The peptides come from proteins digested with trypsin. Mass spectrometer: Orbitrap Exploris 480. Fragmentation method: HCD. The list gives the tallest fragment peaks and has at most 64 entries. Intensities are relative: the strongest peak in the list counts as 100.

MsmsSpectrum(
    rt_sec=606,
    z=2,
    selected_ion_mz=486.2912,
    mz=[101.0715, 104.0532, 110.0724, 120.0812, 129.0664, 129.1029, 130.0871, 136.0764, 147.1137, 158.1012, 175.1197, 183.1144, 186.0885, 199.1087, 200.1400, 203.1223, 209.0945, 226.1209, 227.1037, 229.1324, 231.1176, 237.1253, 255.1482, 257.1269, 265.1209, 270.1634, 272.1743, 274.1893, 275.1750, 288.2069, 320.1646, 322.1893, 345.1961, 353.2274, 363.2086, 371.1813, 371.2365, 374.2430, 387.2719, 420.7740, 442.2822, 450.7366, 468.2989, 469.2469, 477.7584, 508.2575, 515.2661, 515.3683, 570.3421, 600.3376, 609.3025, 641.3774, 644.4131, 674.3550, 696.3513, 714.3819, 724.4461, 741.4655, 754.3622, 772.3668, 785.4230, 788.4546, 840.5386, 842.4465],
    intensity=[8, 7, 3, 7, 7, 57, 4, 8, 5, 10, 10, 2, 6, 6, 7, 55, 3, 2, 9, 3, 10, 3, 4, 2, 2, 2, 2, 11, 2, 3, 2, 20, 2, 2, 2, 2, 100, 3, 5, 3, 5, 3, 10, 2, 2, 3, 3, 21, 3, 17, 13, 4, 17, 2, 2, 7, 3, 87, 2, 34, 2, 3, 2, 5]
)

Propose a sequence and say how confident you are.
MVPEKVLR - secure

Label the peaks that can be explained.
| m/z | ion |
|---|---|
| 371.2365 | y6^2 |
| 741.4655 | y6 |
| 203.1223 | a2 |
| 515.3683 | y4 |
| 644.4131 | y5 |
| 231.1176 | b2 |
| 175.1197 | y1 |
| 227.1037 | int(PE) |
| 104.0532 | immonium M |
| 199.1087 | int(PE-CO) |
| 387.2719 | y3 |
| 724.4461 | y6-NH3 |
| 209.0945 | int(PE-H2O) |
| 288.2069 | y2 |
| 420.7740 | y7^2 |
| 840.5386 | y7 |

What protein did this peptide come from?
2Fe-2S ferredoxin-type iron-sulfur binding domain protein (DEACI_0299, A0A8S0Y0B7), residues 36 to 43.

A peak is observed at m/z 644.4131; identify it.
m/z 644.4131 represents y5, namely the last 5 residues (EKVLR), charge 1+.

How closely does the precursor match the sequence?
Calculated m/z 486.2890 implies an error of +4.6 ppm.

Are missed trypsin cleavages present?
1 altogether: after K5.